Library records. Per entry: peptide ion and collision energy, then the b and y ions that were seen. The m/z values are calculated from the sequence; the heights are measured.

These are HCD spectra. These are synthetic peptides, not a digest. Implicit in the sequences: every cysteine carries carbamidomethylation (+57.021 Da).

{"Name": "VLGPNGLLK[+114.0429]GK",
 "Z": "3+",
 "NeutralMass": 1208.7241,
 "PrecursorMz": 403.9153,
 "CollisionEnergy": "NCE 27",
 "peaks": [[147.113, 4, "y1"], [204.134, 29, "y2"], [213.160, 19, "b2"], [270.181, 4, "b3"], [280.182, 8, "y4^2"], [336.724, 1, "y5^2"], [367.234, 3, "b4"], [446.272, 78, "y3"], [470.782, 37, "y8^2"], [481.277, 4, "b5"], [499.293, 26, "y9^2"], [538.298, 30, "b6"], [555.835, 6, "y10^2"], [559.356, 100, "y4"], [651.382, 7, "b7"], [672.440, 10, "y5"], [729.462, 19, "y6"], [843.505, 13, "y7"], [940.557, 1, "y8"], [997.579, 1, "y9"]]}

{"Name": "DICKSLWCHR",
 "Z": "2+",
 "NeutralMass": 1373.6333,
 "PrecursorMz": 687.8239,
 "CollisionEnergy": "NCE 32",
 "peaks": [[175.119, 21, "y1"], [229.118, 8, "b2"], [312.178, 10, "y2"], [389.149, 13, "b3"], [472.209, 21, "y3"], [493.753, 10, "y7^2"], [517.244, 2, "b4"], [573.768, 40, "y8^2"], [604.276, 7, "b5"], [630.310, 11, "y9^2"], [658.288, 40, "y4"], [717.360, 2, "b6"], [771.372, 29, "y5"], [858.404, 100, "y6"], [986.499, 34, "y7"], [1146.530, 24, "y8"], [1200.529, 3, "b9"]]}

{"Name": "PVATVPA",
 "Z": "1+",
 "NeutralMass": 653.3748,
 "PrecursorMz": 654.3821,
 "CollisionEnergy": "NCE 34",
 "peaks": [[187.108, 30, "y2"], [197.128, 34, "b2"], [268.166, 83, "b3"], [286.176, 8, "y3"], [369.213, 100, "b4"], [468.282, 56, "b5"]]}